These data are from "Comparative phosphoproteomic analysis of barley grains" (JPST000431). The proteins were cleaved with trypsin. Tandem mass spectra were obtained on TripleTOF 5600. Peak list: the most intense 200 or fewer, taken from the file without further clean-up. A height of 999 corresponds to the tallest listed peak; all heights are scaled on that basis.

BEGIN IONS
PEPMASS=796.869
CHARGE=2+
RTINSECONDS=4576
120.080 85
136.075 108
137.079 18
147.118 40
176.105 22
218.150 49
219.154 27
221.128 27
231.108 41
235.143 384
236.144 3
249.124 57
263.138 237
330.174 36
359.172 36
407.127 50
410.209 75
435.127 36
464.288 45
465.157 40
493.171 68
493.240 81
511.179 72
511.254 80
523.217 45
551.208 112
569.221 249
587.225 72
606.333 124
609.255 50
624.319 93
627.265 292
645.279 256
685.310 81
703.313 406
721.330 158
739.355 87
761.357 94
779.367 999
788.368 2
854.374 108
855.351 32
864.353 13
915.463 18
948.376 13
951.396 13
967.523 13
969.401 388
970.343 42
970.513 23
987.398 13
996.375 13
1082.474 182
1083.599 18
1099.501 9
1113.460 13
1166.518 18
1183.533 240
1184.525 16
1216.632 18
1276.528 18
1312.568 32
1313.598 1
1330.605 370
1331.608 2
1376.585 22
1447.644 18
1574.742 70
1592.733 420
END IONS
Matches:
* YVFTIDDDC[+57.0215]FVAK (near certain, 99%)
Mods: carbamidomethylation on C9 | Formula: C73H105N15O23S | Monoisotopic mass: 1591.7228 Da | Share of listed intensity explained: 50% | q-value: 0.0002 | Measured neutral mass: 1591.723 Da | Residues whose order the peaks leave open: Y1-V2, A12-K13
Labelled peaks:
* 218.15 = y2
* 464.29 = y4
* 624.32 = y5
* 854.37 = y7
* 969.40 = y8
* 1082.47 = y9
* 1183.53 = y10
* 1330.61 = y11
* 263.14 = b2
* 410.21 = b3
* 511.25 = b4
* 739.36 = b6
* 1276.53 = b10
* 721.33 = y6-H2O
* 1166.52 = y10-NH3
* 1312.57 = y11-H2O
* 1313.60 = y11-NH3
* 493.24 = b4-H2O
* 606.33 = b5-H2O
* 951.40 = b8-H2O
* 235.14 = a2
* 788.37 = parent-NH3²⁺
* 1592.73 = parent
* 221.13 = int FT-CO
* 249.12 = int FT
* 120.08 = immonium F
* 136.08 = immonium Y
* 137.08 = immonium Y+i
* 236.14 = a2+i
* 1331.61 = y11+i